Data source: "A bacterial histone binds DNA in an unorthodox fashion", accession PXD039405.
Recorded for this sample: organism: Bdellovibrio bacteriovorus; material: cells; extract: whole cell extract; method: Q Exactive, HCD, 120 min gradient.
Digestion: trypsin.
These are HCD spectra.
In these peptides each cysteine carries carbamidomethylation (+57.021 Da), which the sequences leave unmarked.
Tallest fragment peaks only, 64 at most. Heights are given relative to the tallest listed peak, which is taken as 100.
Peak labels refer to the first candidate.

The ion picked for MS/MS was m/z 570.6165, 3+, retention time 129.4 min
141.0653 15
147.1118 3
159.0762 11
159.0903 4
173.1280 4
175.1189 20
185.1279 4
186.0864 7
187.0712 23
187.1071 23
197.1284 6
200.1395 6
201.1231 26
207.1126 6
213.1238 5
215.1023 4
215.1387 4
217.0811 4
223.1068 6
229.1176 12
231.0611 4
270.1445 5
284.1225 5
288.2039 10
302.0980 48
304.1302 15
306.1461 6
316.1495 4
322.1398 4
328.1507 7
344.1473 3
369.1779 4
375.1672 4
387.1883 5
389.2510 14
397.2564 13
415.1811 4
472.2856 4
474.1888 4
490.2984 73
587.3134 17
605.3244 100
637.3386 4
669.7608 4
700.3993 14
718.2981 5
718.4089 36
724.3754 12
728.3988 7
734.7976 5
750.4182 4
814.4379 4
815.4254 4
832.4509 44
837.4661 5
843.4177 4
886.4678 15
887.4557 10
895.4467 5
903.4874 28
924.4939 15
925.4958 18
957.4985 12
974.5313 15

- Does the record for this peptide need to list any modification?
  The answer is no.

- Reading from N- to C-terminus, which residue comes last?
  R = arginine.

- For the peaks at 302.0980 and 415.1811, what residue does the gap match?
  Difference 113.0831, in line with leucine or isoleucine (L/I) (residue mass 113.0841).

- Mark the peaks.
  605.3244: y5+
490.2984: y4+
302.0980: b3+
832.4509: y7+
718.4089: y6+
903.4874: y8+
201.1231: internal-LS
187.0712: b2+
175.1189: y1+
587.3134: y5-H2O+
886.4678: y8-NH3+
974.5313: y9+
304.1302: internal-SSF-H2O
389.2510: y3+
700.3993: y6-H2O+
957.4985: y9-NH3+
229.1176: internal-DL
159.0762: a2+
288.2039: y2+
186.0864: internal-AN
197.1284: internal-TL-H2O
306.1461: internal-SFA
718.2981: b7-H2O+
387.1883: a4+
316.1495: internal-DLS
815.4254: y7-NH3+
231.0611: internal-DD
814.4379: y7-H2O+
322.1398: internal-SSF
415.1811: b4+
173.1280: internal-LS-CO
217.0811: internal-DT
215.1387: internal-TL
472.2856: y4-H2O+
344.1473: internal-DDL

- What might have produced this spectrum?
  1) ADDLSSFAANLDTTLR (very strong)

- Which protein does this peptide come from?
  Protein glutaminase domain-containing protein (Bd2842, Q6MJD7, Bdellovibrio bacteriovorus), residues 30 to 45.

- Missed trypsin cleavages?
  There are none.

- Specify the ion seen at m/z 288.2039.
  The signal at m/z 288.2039 is annotated y2+: the last 2 residues (LR), charge 1+.

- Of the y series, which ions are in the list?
  y1, y2, y3, y4, y5, y6, y7, y8 and y9.